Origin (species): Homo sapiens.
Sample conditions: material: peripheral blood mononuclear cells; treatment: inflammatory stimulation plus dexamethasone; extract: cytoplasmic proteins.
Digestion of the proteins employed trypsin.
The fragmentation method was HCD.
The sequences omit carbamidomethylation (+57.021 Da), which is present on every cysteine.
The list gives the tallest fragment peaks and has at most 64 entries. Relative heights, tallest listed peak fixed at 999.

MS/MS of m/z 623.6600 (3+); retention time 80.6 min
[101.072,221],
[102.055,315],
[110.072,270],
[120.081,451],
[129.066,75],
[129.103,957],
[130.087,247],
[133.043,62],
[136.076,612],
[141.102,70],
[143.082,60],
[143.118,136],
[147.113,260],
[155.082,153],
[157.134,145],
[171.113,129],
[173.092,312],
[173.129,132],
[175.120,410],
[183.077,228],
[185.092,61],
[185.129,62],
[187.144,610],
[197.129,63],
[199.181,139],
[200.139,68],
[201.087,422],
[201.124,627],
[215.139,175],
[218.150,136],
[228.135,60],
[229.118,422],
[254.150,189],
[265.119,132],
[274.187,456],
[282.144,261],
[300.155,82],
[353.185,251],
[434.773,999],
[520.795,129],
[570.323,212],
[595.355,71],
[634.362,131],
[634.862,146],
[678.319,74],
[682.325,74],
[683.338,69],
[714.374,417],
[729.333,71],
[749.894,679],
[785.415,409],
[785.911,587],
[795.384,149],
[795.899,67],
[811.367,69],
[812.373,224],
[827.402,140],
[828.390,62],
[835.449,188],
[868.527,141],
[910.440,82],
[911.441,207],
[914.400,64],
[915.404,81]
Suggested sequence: EAVAACQVGDPVRLEVR
Conf.: very strong
Close rivals: n/a
Chemical formula: C78H133N25O26S
Mass error: +0.4 ppm
Intensity explained: 59%
Bonds covered: 10 of 16
From protein: Trafficking protein particle complex subunit 9 (TRAPPC9, Q96Q05)
Organism: Homo sapiens
Observed mass: 1867.958 Da
Order taken from the database: E1-A2, G9-D10, P11-E15
Assignments:
* 101.07 = imm. Q
* 102.06 = a1
* 133.04 = imm. C(cam)
* 143.08 = internal-AA
* 143.12 = internal-AV-CO
* 171.11 = internal-AV
* 173.09 = a2
* 175.12 = y1
* 183.08 = b2-H2O
* 197.13 = internal-PV
* 200.14 = internal-QV-CO
* 201.09 = b2
* 201.12 = internal-EV-CO
* 228.14 = internal-QV
* 229.12 = internal-EV
* 274.19 = y2
* 282.14 = b3-H2O
* 300.16 = b3
* 353.19 = b4-H2O
* 434.77 = y7 2+
* 520.80 = y9 2+
* 570.32 = y10 2+
* 595.36 = internal-PVRLE
* 634.36 = y11 2+
* 634.86 = y11 2+ 13C
* 714.37 = y12 2+
* 749.89 = y13 2+
* 785.42 = y14 2+
* 785.91 = y14 2+ 13C
* 811.37 = b8-H2O
* 812.37 = b8-NH3
* 868.53 = y7